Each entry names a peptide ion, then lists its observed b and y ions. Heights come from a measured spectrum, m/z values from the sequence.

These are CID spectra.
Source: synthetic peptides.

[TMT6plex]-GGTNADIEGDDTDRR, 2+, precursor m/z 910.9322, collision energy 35
331.220 19 y2
445.261 1 b3
547.295 11 y4
559.304 4 b4
630.341 3 b5
631.784 1 y11^2+
662.322 24 y5
739.329 3 y13^2+
745.368 100 b6
767.840 9 y14^2+
777.349 2 y6
823.876 31 b14^2+
834.370 13 y7
858.452 10 b7
987.494 32 b8
1044.516 3 b9
1076.497 28 y9
1159.543 71 b10
1274.570 32 b11
1375.617 1 b12
1490.644 33 b13
1646.745 11 b14

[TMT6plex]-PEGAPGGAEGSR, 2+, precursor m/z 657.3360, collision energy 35
319.172 41 y3
327.223 2 b1
429.707 14 y10^2+
448.215 2 y4
456.266 66 b2
513.287 25 b3
519.252 3 y5
576.274 4 y6
584.324 100 b4
633.295 22 y7
681.377 1 b5
730.348 66 y8
738.398 8 b6
795.420 11 b7
801.385 9 y9
858.406 76 y10
866.457 24 b8
987.449 8 y11
995.500 64 b9
1052.521 6 b10
1139.553 20 b11

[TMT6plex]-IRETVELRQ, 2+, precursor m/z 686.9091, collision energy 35
343.254 3 b1
416.262 78 y3
479.282 6 b6^2+
499.355 8 b2
515.786 2 y8^2+
535.824 6 b7^2+
545.304 2 y4
613.875 100 b8^2+
628.398 8 b3
644.373 4 y5
729.446 2 b4
745.420 8 y6
828.514 6 b5
874.463 7 y7
957.557 93 b6
1030.564 1 y8
1070.641 5 b7

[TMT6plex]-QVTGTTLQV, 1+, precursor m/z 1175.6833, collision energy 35
358.229 9 b1
457.297 16 b2
558.345 14 b3
615.366 8 b4
716.414 25 b5
719.393 2 y7
817.462 44 b6
818.462 6 y8
930.546 61 b7
1058.604 100 b8

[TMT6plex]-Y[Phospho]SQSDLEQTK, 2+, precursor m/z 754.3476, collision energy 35
248.160 10 y2
367.190 1 y6^2+
376.219 35 y3
410.706 3 y7^2+
473.200 14 b1
505.262 21 y4
518.251 3 y9^2+
560.232 8 b2
618.346 59 y5
688.290 40 b3
733.373 27 y6
775.323 8 b4
820.405 8 y7
890.349 100 b5
948.463 2 y8
1003.434 32 b6
1035.495 7 y9
1132.476 63 b7
1260.535 25 b8
1361.582 3 b9

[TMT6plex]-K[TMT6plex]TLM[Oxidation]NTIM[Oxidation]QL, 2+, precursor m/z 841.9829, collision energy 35
407.196 18 y3
582.347 18 b6^2+
587.428 9 b1
638.889 55 b7^2+
688.476 9 b2
712.406 91 b8^2+
776.436 100 b9^2+
801.560 55 b3
1276.770 27 b7

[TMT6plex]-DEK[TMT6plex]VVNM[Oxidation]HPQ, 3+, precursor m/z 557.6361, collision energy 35
244.129 35 y2
345.197 19 b1
465.787 5 b4^2+
515.321 16 b5^2+
572.342 11 b6^2+
599.334 3 y8^2+
645.860 27 b7^2+
663.856 19 y9^2+
714.389 100 b8^2+
762.916 3 b9^2+

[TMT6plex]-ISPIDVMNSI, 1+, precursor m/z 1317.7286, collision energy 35
430.286 7 b2
640.423 9 b4
755.450 100 b5
854.518 31 b6
888.450 6 y8
975.482 9 y9
985.559 25 b7
1099.602 31 b8
1186.634 28 b9

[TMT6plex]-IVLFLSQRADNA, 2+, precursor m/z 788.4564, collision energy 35
343.254 14 b1
442.323 15 b2
546.263 3 y5
555.407 16 b3
567.799 2 y10^2+
593.879 10 b8^2+
617.333 6 y11^2+
629.398 7 b9^2+
674.322 20 y6
686.911 100 b10^2+
702.475 17 b4
743.933 18 b11^2+
761.354 41 y7
815.559 11 b5
874.438 10 y8
902.591 5 b6
1021.506 17 y9
1030.650 5 b7
1134.590 15 y10
1233.659 34 y11

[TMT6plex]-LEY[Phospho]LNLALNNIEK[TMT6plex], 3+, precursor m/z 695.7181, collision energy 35
343.254 3 b1
376.276 40 y1
423.748 7 y5^2+
472.297 3 b2
480.290 10 y6^2+
505.318 100 y2
515.808 5 y7^2+
572.350 7 y8^2+
618.402 29 y3
715.327 5 b3
732.445 12 y4
807.429 2 y11^2+
828.411 5 b4
846.488 22 y5
942.453 12 b5
959.572 5 y6
1030.609 2 y7
1055.538 9 b6
1126.575 14 b7
1239.659 7 b8

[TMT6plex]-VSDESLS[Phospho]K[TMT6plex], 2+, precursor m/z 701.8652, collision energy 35
329.239 18 b1
372.199 1 y4^2+
376.276 76 y1
416.271 100 b2
436.720 2 y5^2+
531.298 96 b3
537.750 4 y7^2+
543.274 17 y2
656.358 11 y3
660.340 40 b4
743.390 10 y4
747.372 9 b5
860.456 17 b6
872.433 15 y5
987.460 3 y6
1027.455 4 b7
1074.492 11 y7

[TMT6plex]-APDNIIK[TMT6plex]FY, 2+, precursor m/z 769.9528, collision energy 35
301.207 43 b1
329.150 2 y2
398.260 1 b2
513.287 89 b3
513.813 15 y6^2+
605.882 100 b7^2+
619.853 7 y8^2+
627.330 10 b4
679.416 78 b8^2+
686.407 33 y3
740.414 19 b5
799.492 28 y4
853.498 18 b6
912.576 9 y5
1026.619 94 y6
1141.646 4 y7
1210.756 1 b7
1238.698 92 y8

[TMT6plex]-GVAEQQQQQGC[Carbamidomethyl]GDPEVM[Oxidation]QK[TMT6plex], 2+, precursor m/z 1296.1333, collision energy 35
457.297 2 b3
504.334 2 y2
586.340 5 b4
651.370 3 y3
714.398 5 b5
750.438 3 y4
842.457 5 b6
970.516 8 b7
976.534 62 y6
1098.574 10 b8
1148.582 3 y8
1226.633 12 b9
1365.634 7 y10
1443.685 5 b11
1493.693 2 y11
1500.706 2 b12
1615.733 100 b13
1621.751 2 y12
1841.829 5 b15
1940.897 7 b16

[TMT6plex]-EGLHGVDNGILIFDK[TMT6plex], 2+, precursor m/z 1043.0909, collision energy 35
359.213 7 b1
376.276 61 y1
416.234 11 b2
491.303 10 y2
526.272 1 b8^2+
529.318 36 b3
554.783 4 b9^2+
611.325 4 b10^2+
638.371 43 y3
666.377 28 b4
667.867 9 b11^2+
723.399 20 b5
724.409 7 b12^2+
751.455 19 y4
778.935 3 y12^2+
797.943 1 b13^2+
822.467 24 b6
835.477 2 y13^2+
855.457 4 b14^2+
863.988 7 y14^2+
864.539 31 y5
937.494 100 b7
977.623 7 y6
1051.537 7 b8
1108.558 6 b9
1148.688 87 y8
1221.642 20 b10
1263.715 26 y9
1334.727 16 b11
1362.783 7 y10
1419.804 38 y11
1447.811 18 b12
1556.863 18 y12
1594.879 6 b13
1669.948 1 y13
1709.906 48 b14
1726.969 6 y14